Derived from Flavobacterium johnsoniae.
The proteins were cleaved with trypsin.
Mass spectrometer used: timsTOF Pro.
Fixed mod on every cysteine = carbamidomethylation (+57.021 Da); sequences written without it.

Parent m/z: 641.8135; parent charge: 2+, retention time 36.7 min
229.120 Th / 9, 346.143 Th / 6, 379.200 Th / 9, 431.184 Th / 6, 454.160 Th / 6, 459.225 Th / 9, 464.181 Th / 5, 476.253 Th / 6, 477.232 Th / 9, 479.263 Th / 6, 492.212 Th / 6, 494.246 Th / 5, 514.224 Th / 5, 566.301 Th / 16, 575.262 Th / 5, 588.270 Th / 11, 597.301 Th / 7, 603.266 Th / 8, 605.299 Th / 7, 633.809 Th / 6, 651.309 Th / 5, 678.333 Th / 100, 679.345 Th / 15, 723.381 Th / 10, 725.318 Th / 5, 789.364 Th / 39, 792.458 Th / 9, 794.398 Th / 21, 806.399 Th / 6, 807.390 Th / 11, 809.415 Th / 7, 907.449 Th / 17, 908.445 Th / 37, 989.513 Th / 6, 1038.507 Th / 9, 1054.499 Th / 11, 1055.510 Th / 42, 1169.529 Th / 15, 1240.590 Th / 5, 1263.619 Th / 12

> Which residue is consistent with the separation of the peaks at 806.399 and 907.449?
Here the gap is 101.050, a match for threonine (T) with its residue mass of 101.048.

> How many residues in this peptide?
The peptide has 11 residues.

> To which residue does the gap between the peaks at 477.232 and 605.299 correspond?
The two peaks differ by 128.067; this matches glutamine (Q), residue mass 128.059.

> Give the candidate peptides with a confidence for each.
IDFTQPMAMTK [high, 99%]

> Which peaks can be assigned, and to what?
y6 at 678.333; y7-NH3 at 789.364; y8 at 907.449; y10 at 1169.529; y9 at 1054.499; b5-NH3 at 588.270; b4-H2O at 459.225; b2 at 229.120; y3 at 379.200; b4 at 477.232; b5 at 605.299; y7 at 806.399; int(DFTQ) at 492.212

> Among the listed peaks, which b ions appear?
b2, b4 and b5.

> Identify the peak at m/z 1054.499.
That peak, m/z 1054.499, is y9: the last 9 residues (FTQPMAMTK), charge 1+.

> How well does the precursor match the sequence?
The theoretical m/z is 641.8121, which gives an error of +2.1 ppm.

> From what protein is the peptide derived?
Heat shock protein HslJ (SAMN05444388_102316, A0A1M5IZ63), residues 88 to 98.